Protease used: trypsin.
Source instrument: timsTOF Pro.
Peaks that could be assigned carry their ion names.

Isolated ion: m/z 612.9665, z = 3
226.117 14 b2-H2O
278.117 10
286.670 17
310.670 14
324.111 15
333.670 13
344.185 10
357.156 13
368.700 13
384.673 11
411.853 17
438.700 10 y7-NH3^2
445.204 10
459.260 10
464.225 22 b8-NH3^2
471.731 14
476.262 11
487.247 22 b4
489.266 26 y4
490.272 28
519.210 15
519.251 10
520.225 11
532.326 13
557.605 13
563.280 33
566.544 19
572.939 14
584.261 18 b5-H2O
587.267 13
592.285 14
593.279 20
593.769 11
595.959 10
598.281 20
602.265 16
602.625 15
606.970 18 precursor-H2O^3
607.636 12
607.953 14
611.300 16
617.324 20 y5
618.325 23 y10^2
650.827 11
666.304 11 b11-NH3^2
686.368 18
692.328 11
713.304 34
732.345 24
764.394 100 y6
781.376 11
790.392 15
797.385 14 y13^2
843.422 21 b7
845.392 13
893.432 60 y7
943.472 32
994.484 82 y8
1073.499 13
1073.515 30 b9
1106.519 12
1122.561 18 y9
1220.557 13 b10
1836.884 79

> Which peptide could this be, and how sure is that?
DKDKDLQTEFQNIDK (99%)

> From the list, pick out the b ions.
b4, b7, b9 and b10.

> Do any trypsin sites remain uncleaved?
Missed cleavage count: 2; located after K2 and K4.

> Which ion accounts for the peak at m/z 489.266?
m/z 489.266: y4, the last 4 residues (NIDK), charge 1+.

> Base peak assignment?
Peak at m/z 764.394, assigned y6: the last 6 residues (FQNIDK), charge 1+.